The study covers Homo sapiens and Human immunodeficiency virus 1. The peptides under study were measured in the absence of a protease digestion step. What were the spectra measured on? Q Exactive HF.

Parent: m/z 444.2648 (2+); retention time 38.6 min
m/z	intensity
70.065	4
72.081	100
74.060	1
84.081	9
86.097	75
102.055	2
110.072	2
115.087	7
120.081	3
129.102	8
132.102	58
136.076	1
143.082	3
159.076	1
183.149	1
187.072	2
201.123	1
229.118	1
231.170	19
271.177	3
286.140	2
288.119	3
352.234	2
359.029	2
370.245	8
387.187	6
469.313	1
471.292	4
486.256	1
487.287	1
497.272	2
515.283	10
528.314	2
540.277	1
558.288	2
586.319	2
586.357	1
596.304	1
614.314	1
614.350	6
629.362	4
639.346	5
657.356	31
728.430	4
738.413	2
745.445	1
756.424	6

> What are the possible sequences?
AAKVTGEVL - near certain

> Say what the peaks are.
132.10 is y1 | 231.17 is y2 | 745.45 is y7 | 143.08 is b2 | 271.18 is b3 | 370.25 is b4 | 471.29 is b5 | 528.31 is b6 | 657.36 is b7 | 756.42 is b8 | 352.23 is b4-H2O | 639.35 is b7-H2O | 738.41 is b8-H2O | 115.09 is a2 | 629.36 is a7 | 728.43 is a8 | 159.08 is int(TG) | 187.07 is int(GE) | 201.12 is int(VT) | 229.12 is int(EV) | 286.14 is int(GEV) | 288.12 is int(TGE) | 387.19 is int(VTGE) | 72.08 is immonium V | 74.06 is immonium T | 84.08 is immonium K-NH3 | 86.10 is immonium L/I | 102.06 is immonium E

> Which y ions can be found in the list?
y1, y2 and y7.

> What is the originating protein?
Flotillin-1 (FLOT1, O75955, Homo sapiens), residues 390 to 398.

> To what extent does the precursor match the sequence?
The calculated m/z comes out at 444.2635, for an error of +3.0 ppm.

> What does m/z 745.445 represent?
The ion y7 gives the peak at m/z 745.445; it corresponds to the last 7 residues (KVTGEVL), charge 1+.